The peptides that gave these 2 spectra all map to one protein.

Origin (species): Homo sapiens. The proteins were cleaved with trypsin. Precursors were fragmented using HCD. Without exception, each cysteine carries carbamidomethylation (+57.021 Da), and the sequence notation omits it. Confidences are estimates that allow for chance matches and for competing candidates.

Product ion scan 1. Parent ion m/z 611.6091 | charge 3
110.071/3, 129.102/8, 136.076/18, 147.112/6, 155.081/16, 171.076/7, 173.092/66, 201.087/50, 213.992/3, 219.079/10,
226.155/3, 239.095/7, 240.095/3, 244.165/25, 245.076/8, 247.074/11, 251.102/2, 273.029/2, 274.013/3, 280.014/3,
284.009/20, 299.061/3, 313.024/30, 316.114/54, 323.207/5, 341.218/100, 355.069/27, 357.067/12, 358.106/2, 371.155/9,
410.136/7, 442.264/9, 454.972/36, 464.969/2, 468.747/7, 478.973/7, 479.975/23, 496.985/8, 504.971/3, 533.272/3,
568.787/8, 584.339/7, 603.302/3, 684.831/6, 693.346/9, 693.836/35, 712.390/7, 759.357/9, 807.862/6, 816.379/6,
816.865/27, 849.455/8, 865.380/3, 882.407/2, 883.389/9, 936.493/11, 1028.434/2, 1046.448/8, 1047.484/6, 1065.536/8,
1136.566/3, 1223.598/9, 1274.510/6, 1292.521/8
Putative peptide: AEDMYSAQ(+0.98)SHQAATPPK, very strong, 99%
Matched peaks:
110.071/3 "Imm-H", 129.102/8 "y1-H2O", 136.076/18 "Imm-Y", 147.112/6 "y1", 155.081/16 "?", 171.076/7 "?", 173.092/66 "a2", 201.087/50 "b2", 213.992/3 "?", 219.079/10 "internal-DM-CO",
226.155/3 "y2-H2O", 239.095/7 "?", 240.095/3 "?", 244.165/25 "y2", 245.076/8 "internal-ED", 247.074/11 "internal-DM", 251.102/2 "internal-YS", 273.029/2 "?", 274.013/3 "?", 280.014/3 "?",
284.009/20 "?", 299.061/3 "?", 313.024/30 "?", 316.114/54 "b3", 323.207/5 "y3-H2O", 341.218/100 "y3", 355.069/27 "?", 357.067/12 "?", 358.106/2 "?", 371.155/9 "?",
410.136/7 "internal-DMY", 442.264/9 "y4", 454.972/36 "?", 464.969/2 "?", 468.747/7 "y9++", 478.973/7 "?", 479.975/23 "?", 496.985/8 "?", 504.971/3 "?", 533.272/3 "y10++",
568.787/8 "y11++", 584.339/7 "y6", 603.302/3 "y12-H2O++", 684.831/6 "y13-H2O++", 693.346/9 "?", 693.836/35 "y13++", 712.390/7 "y7", 759.357/9 "y14++", 807.862/6 "y15-H2O++", 816.379/6 "?",
816.865/27 "y15++", 849.455/8 "y8", 865.380/3 "?", 882.407/2 "?", 883.389/9 "?", 936.493/11 "y9", 1028.434/2 "?", 1046.448/8 "?", 1047.484/6 "?", 1065.536/8 "y10",
1136.566/3 "y11", 1223.598/9 "y12", 1274.510/6 "?", 1292.521/8 "?"

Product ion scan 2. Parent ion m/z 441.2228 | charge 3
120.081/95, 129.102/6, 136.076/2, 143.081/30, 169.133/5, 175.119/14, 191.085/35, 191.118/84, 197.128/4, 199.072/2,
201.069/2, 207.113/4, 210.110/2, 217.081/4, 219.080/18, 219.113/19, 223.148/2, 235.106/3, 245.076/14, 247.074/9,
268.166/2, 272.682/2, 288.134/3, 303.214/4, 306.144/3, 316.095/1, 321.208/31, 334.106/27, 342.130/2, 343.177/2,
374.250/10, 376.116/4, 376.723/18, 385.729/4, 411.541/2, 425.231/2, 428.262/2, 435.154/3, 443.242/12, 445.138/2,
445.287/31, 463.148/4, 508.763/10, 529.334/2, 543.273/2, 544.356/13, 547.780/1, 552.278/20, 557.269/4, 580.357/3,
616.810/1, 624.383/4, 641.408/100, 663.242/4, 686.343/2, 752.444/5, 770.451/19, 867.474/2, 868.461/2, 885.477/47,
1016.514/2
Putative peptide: AFSMDEPVAAKR, very strong, 99%
Matched peaks:
120.081/95 "Imm-F", 129.102/6 "?", 136.076/2 "?", 143.081/30 "internal-AA", 169.133/5 "internal-PV-CO", 175.119/14 "y1", 191.085/35 "internal-SM-CO", 191.118/84 "a2", 197.128/4 "internal-PV", 199.072/2 "?",
201.069/2 "internal-SM-H2O", 207.113/4 "internal-FS-CO", 210.110/2 "?", 217.081/4 "internal-DE-CO", 219.080/18 "internal-SM", 219.113/19 "b2", 223.148/2 "y4++", 235.106/3 "internal-FS", 245.076/14 "internal-DE", 247.074/9 "internal-MD",
268.166/2 "internal-PVA", 272.682/2 "y5++", 288.134/3 "b3-H2O", 303.214/4 "y2", 306.144/3 "b3", 316.095/1 "internal-SMD-H2O", 321.208/31 "y6++", 334.106/27 "internal-SMD", 342.130/2 "internal-DEP", 343.177/2 "?",
374.250/10 "y3", 376.116/4 "internal-MDE", 376.723/18 "y7-H2O++", 385.729/4 "y7++", 411.541/2 "?", 425.231/2 "?", 428.262/2 "y4-NH3", 435.154/3 "?", 443.242/12 "y8++", 445.138/2 "?",
445.287/31 "y4", 463.148/4 "internal-SMDE", 508.763/10 "y9++", 529.334/2 "?", 543.273/2 "y10-H2O++", 544.356/13 "y5", 547.780/1 "?", 552.278/20 "y10++", 557.269/4 "?", 580.357/3 "?",
616.810/1 "y11-H2O++", 624.383/4 "y6-NH3", 641.408/100 "y6", 663.242/4 "b6-H2O", 686.343/2 "?", 752.444/5 "y7-H2O", 770.451/19 "y7", 867.474/2 "y8-H2O", 868.461/2 "?", 885.477/47 "y8",
1016.514/2 "y9"

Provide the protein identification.
G-protein coupled receptor family C group 5 member C (GPRC5C, Q9NQ84).

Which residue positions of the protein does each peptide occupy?
AFSMDEPVAAKR (342-353), AEDMYSAQSHQAATPPK (410-426).

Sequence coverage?
7% coverage, from 29 of 441 residues.